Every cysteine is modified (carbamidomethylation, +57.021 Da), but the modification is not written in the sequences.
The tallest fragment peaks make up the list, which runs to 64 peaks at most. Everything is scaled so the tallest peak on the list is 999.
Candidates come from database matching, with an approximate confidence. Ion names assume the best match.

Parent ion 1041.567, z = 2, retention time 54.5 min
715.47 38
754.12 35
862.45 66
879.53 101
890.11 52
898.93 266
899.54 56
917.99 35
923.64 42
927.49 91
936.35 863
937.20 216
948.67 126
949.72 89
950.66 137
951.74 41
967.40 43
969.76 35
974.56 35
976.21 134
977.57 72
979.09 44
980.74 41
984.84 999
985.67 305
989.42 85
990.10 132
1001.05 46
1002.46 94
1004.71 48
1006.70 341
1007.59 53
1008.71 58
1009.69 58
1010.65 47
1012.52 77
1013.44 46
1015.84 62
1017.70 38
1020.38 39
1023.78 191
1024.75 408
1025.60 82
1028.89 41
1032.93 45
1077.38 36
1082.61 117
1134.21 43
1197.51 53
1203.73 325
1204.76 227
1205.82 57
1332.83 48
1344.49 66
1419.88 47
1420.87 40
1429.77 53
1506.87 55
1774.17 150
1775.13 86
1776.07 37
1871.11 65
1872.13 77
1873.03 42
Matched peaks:
  948.67 y8
  1203.73 y11 +PAS
  1332.83 y12 +E
  1419.88 y13 +S
  1506.87 y14 +S
  754.12 y14++
  1774.17 y17 +GPI
  1871.11 y18 +P
  936.35 y18++
  984.84 y19++ +P
  879.53 b9
  1017.70 y9-H2O
  862.45 b9-NH3
  949.72 y8 isotope
  1204.76 y11 isotope
  1420.87 y13 isotope
  1775.13 y17 isotope
  1872.13 y18 isotope
What it could be:
1) NPPGPISSEPASPLHTIVIR (prob. 99%)
PTMs: none; Molecular formula: C93H152N26O28; Explained intensity: 45%; Bonds covered: 8 of 19; From protein: SLIT-ROBO Rho GTPase-activating protein 3 (Srgap3, Q812A2); Position in protein: 1000-1019; Species: Mus musculus; Measured neutral mass: 2081.119 Da

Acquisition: Species of origin: Mus musculus. The sample: run type: fraction series; material: brain; extract: whole proteome, in-gel tryptic digest; fraction: 4. The proteins had been digested by trypsin. The instrument was LTQ Orbitrap, and the fragmentation method was CID. MS2 resolution: low (0.5 m/z tolerance).